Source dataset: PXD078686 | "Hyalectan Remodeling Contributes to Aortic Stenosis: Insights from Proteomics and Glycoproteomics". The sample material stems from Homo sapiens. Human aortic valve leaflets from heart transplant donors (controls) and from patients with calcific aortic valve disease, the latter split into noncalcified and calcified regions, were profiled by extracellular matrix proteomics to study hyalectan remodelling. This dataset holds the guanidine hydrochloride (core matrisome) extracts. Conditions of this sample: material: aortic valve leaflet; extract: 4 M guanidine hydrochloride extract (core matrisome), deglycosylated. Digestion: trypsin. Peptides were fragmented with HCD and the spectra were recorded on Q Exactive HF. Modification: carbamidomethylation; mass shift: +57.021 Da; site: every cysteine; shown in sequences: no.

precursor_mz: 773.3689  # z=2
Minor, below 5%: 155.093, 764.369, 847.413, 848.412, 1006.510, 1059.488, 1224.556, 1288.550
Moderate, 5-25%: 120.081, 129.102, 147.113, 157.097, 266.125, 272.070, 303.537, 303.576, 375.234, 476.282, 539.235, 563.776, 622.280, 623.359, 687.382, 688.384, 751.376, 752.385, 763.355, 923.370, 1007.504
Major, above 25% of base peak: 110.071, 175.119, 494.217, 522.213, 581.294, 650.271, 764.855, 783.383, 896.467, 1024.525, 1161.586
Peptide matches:
#1 [Gln->pyro-Glu]-QCIHQLCFTSLR, 99%
Mods: cyclisation to pyroglutamate on the N-terminus
Theoretical neutral mass: 1544.7228 Da
Precursor error: +0.3 ppm
Matched intensity: 82%
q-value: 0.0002
Source protein: Microfibrillar-associated protein 5 (MFAP5, Q13361)
Protein's organism: Homo sapiens
Observed mass: 1544.723 Da
Order not shown by the fragments: Q1-C2, C7-F8, S10-L11
Fragment matches:
175.119,y1
375.234,y3
476.282,y4
783.383,y6
896.467,y7
1024.525,y8
1161.586,y9
581.294,y9^2+
272.070,b2
522.213,b4
650.271,b5
763.355,b6
1006.510,y8-H2O
1007.504,y8-NH3
494.217,a4
622.280,a5
764.369,precursor-H2O^2+
764.855,precursor-NH3^2+
266.125,int(HQ)
539.235,int(CIHQ)
110.071,immonium H
120.081,immonium F